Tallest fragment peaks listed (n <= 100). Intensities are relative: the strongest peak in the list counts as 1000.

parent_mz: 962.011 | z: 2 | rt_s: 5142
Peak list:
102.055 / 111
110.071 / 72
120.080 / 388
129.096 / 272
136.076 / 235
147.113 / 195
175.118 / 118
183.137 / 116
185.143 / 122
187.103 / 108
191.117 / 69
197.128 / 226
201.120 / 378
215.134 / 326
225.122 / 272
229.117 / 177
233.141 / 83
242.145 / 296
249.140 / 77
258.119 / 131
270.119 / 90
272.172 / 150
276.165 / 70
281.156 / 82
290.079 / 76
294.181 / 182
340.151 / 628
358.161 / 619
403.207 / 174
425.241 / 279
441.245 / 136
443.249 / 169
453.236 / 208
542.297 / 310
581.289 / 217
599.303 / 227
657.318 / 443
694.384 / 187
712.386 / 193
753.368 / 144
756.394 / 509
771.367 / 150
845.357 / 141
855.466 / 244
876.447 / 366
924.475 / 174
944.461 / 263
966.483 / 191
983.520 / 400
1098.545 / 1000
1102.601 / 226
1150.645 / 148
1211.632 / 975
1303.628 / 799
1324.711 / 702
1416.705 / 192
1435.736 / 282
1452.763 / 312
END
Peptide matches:
1. ELDIQLLDQVVDTFFK (0.99)
Mods: none
Calculated monoisotopic mass: 1922.0037 Da
Explained intensity: 59%
Measured neutral mass: 1922.007 Da
Fragment ions:
y1: 147.113
y2: 294.181
y3: 441.245
y4: 542.297
y5: 657.318
y6: 756.394
y7: 855.466
y8: 983.520
y9: 1098.545
y10: 1211.632
y11: 1324.711
y12: 1452.763
b3: 358.161
b5: 599.303
b6: 712.386
y8-NH3: 966.483
y12-NH3: 1435.736
b2-H2O: 225.122
b3-H2O: 340.151
b4-H2O: 453.236
b5-H2O: 581.289
b6-H2O: 694.384
a1: 102.055
internal LD: 229.117
F immonium: 120.080

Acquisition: For digestion, trypsin was used.